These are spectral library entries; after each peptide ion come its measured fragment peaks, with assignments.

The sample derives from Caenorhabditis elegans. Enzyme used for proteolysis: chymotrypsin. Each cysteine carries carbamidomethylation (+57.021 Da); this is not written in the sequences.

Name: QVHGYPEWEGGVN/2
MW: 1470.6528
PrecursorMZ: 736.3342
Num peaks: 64
129.102 270
130.065 254
133.061 955 y1
136.076 115 Imm-Y
159.092 650 Imm-W
169.061 85 internal EG-H2O
186.124 105
187.072 77 internal EG
187.087 77
195.088 142 internal HG
198.088 105
214.119 216 y2-H2O
227.103 294 internal PE
232.130 334 y2
244.093 144 internal EGG
279.098 99
297.156 240
299.103 92
315.167 150
316.130 160 internal EW
322.152 200
330.157 154
340.142 98
343.162 81 internal EGGV
346.174 81 y4
350.172 65
358.152 310 internal HGY
365.194 376 b3
373.151 86 internal WEG
378.166 67
392.183 198
404.206 210 b4-H2O
405.189 365 b4-NH3
413.183 185 internal PEW
422.216 279 b4
463.256 134
485.231 91
490.224 74 b8-H2O²⁺
499.230 90 b8²⁺
539.275 154
540.258 407
542.226 173 internal PEWE
557.285 454 a5
567.269 369 b5-H2O
585.280 999 b5
592.263 64 b10²⁺
599.249 106 internal PEWEG
656.269 161 internal PEWEGG
770.320 64
793.364 273 b7-H2O
811.375 797 b7
899.369 124
951.445 74
969.457 125 a8
979.437 140 b8-H2O
997.448 420 b8
1013.413 119
1054.464 83
1108.483 91 b9-H2O
1126.498 228 b9
1165.512 87 b10-H2O
1212.543 152 a11
1222.529 295 b11-H2O
1240.541 475 b11
Probability: 99%

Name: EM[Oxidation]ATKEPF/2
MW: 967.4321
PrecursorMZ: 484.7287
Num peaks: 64
102.055 80 a1
110.070 33
120.081 180 Imm-F
129.102 436
136.076 39
139.087 43
145.097 28
165.055 35
166.087 222 y1
173.092 55
178.050 100
181.097 54
185.092 89
186.124 57
195.077 799
195.113 63
201.124 47
209.093 100
212.140 49
213.087 156 b2-CH4SO
217.134 32
230.150 170
231.080 47
238.119 90
240.135 104
258.145 50
259.075 491 b2-H2O
263.140 999 y2
266.114 62
277.086 68 b2
283.177 72 internal ATK-H2O
284.125 33 b3-CH4SO
301.188 138 internal ATK
330.113 129 b3-H2O
338.182 37
341.183 60 internal TKE-H2O
348.123 28 b3
359.193 128 internal TKE
367.162 83
374.172 44 y3-H2O
392.182 40 y3
394.209 52
402.236 38
412.220 258
413.150 59
430.230 531 internal ATKE
431.160 105 b4-H2O
477.247 31
520.278 66 y4
527.284 54
541.246 30
559.255 43 b5-H2O
596.244 44
596.304 28
606.290 139
621.325 49 y5
624.300 212
642.311 39 b6-CH4SO
670.288 51
674.352 28 y6-H2O
688.298 122 b6-H2O
692.364 52 y6
760.378 49
775.401 46 y7-CH4SO
Probability: 90%